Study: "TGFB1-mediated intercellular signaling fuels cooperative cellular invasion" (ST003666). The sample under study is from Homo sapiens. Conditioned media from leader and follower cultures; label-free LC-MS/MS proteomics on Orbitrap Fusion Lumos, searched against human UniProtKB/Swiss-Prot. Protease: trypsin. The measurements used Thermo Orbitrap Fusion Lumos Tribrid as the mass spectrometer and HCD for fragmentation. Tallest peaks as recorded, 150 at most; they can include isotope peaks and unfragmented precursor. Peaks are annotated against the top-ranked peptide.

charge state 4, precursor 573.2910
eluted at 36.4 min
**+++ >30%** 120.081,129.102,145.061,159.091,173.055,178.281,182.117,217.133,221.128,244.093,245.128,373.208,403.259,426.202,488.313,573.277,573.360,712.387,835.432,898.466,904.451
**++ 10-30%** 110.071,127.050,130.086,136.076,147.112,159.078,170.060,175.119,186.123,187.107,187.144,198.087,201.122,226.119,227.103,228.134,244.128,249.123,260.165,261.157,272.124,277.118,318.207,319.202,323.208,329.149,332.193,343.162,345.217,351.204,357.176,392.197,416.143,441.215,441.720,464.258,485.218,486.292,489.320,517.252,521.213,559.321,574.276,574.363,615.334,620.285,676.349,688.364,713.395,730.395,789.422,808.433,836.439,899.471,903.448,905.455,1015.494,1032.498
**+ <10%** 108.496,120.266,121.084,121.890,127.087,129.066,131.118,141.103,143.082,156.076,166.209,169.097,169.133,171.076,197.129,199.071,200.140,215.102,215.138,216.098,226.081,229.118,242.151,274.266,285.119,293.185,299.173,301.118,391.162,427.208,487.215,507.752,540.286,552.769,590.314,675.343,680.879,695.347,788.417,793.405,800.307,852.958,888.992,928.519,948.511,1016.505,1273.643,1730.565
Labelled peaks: none
Call: not identified
Neutral mass: 2289.135 Da